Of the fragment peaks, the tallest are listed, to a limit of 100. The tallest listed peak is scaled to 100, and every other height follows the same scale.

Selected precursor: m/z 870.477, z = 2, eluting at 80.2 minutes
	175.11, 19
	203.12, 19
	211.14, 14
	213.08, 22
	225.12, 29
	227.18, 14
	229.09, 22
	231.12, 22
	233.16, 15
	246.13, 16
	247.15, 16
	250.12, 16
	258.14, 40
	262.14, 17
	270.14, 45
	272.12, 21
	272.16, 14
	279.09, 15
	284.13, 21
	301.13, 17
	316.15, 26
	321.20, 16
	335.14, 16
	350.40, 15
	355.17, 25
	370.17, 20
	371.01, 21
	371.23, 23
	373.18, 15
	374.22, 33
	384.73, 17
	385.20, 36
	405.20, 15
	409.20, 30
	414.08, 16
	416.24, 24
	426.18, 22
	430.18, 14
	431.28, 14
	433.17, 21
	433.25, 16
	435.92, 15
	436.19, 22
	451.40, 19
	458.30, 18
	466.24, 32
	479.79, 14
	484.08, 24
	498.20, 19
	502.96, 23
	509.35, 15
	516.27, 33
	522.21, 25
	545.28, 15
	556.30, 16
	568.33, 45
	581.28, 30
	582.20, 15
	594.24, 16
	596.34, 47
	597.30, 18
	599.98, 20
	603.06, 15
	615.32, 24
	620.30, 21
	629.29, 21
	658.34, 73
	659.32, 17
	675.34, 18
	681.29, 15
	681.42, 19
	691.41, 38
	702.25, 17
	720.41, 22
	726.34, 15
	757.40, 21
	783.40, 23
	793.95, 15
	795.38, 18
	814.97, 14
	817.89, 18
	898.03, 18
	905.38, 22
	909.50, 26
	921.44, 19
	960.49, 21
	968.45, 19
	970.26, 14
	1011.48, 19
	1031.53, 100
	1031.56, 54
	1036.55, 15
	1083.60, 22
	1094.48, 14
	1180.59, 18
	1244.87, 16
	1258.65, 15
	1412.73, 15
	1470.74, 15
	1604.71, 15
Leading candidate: LPQGSLIPYLPDAVEK, 90%
PTMs: none | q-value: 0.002 | Neutral mass: 1738.939 Da
Peak identities: y(6) = 658.34, y(9) +PYL = 1031.53, y(9)^2 = 516.27, b(2) +LP = 211.14, b(6) = 596.34, y(2)-H2O = 258.14, b(7)-H2O = 691.41

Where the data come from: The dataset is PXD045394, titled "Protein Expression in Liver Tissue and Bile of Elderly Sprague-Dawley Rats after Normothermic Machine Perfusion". The sample was prepared from Rattus norvegicus. Experimental condition: strain: Sprague-Dawley; material: liver tissue. Proteolysis: trypsin. The data come from impact II.